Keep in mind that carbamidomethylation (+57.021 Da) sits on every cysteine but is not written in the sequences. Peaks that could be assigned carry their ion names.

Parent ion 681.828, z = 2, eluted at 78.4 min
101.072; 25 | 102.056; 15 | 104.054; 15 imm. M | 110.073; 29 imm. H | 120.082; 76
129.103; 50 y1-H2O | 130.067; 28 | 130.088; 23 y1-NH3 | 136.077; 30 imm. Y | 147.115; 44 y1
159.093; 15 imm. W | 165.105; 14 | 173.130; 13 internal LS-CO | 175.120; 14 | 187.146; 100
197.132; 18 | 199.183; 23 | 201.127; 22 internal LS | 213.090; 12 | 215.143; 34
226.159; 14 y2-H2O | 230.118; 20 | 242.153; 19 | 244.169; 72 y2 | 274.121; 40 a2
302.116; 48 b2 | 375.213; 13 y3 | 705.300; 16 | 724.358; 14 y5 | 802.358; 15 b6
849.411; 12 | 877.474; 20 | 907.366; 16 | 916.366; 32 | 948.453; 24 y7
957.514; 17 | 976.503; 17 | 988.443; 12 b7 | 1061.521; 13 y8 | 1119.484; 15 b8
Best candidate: DWLSHYWMPK
Probability correct: 99%
PTMs: none
Elemental formula: C66H87N15O15S
Theoretical neutral mass: 1361.6227 Da
Explained intensity: 50%

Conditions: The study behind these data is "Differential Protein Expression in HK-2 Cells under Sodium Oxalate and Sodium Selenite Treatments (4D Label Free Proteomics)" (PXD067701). The sample was taken from Homo sapiens. Recorded for this sample: strain: HK-2; material: cells. The peptides result from digestion with trypsin. Recorded with HCD fragmentation (instrument: Q Exactive).